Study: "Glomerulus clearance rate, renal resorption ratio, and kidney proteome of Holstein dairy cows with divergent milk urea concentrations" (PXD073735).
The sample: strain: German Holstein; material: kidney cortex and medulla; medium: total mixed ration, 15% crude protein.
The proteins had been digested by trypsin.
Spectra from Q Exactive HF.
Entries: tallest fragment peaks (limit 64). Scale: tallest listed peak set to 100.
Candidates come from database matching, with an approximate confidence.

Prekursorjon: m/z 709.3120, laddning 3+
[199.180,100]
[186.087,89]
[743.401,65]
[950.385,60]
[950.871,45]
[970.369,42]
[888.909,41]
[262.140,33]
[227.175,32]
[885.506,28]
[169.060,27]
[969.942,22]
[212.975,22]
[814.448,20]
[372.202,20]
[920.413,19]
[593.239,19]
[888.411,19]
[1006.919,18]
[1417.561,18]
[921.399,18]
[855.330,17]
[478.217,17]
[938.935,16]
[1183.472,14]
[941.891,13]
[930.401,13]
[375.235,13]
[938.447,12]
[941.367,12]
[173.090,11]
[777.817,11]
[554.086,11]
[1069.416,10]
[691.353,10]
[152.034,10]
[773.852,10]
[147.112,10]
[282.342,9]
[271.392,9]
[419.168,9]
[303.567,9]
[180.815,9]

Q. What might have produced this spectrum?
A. IISNSGHSFNVDFDDTDDK
How sure: almost certain
Alternative assignments: n/a

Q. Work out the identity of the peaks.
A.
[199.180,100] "a2"
[186.087,89] "?"
[743.401,65] "?"
[950.385,60] "y17^2+"
[950.871,45] "?"
[970.369,42] "y8"
[888.909,41] "?"
[262.140,33] "y2"
[227.175,32] "b2"
[885.506,28] "?"
[169.060,27] "?"
[969.942,22] "?"
[212.975,22] "?"
[814.448,20] "?"
[372.202,20] "?"
[920.413,19] "?"
[593.239,19] "y5"
[888.411,19] "?"
[1006.919,18] "y18^2+"
[1417.561,18] "y12"
[921.399,18] "?"
[855.330,17] "y7"
[478.217,17] "y4"
[938.935,16] "?"
[1183.472,14] "y10"
[941.891,13] "?"
[930.401,13] "?"
[375.235,13] "?"
[938.447,12] "?"
[941.367,12] "y17-H2O^2+"
[173.090,11] "?"
[777.817,11] "y13^2+"
[554.086,11] "?"
[1069.416,10] "y9"
[691.353,10] "b7-H2O"
[152.034,10] "?"
[773.852,10] "?"
[147.112,10] "y1"
[282.342,9] "?"
[271.392,9] "?"
[419.168,9] "y7-H2O^2+"
[303.567,9] "?"
[180.815,9] "?"

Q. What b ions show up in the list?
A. b2.

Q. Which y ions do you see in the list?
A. y1, y2, y4, y5, y7, y8, y9, y10, y12, y13, y17 and y18.

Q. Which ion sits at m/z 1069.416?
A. The ion y9 accounts for m/z 1069.416: the last 9 residues (VDFDDTDDK), charge 1+.

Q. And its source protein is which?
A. Carbonic anhydrase (CA13, F1MIP9), residues 59 to 77.